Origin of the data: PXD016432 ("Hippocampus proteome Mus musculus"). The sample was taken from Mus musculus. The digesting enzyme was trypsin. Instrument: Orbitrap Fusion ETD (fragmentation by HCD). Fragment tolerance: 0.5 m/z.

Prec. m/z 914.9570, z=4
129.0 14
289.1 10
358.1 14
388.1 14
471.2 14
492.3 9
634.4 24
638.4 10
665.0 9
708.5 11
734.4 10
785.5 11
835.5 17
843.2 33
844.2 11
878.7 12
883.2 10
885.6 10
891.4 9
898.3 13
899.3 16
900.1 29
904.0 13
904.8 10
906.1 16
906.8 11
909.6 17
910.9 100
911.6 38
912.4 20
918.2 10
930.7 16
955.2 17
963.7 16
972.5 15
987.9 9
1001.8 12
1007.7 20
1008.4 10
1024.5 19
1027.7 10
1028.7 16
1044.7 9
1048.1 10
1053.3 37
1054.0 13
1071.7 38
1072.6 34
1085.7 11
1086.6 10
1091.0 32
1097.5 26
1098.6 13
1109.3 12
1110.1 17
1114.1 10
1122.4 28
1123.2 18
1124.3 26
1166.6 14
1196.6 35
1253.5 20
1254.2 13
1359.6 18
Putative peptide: [Carbamidomethyl]-AC[Carbamidomethyl]VIHGTDLKDFTSEQIDEILQNHTEIVFAR
Confidence: 85%
Other candidates: -
Modified residues: carbamidomethylation on the N-terminus and carbamidomethylation on C2
Calculated monoisotopic mass: 3655.7941 Da
Cleavages seen: 20 of 30
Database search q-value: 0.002
Matched peaks:
492.3,y4
734.4,y6
835.5,y7
972.5,y8
785.5,y13++
843.2,y14++
963.7,y16++
1071.7,y18++
1122.4,y19++
1253.5,y21++
878.7,y22+++
1053.3,y27+++
1091.0,y28+++
129.0,b1
289.1,b2
388.1,b3
638.4,b5
911.6,b8
1024.5,b9
634.4,b11++
930.7,b16++
1044.7,b18++
1109.3,b19++
1196.6,y10-H2O
912.4,b8 M+1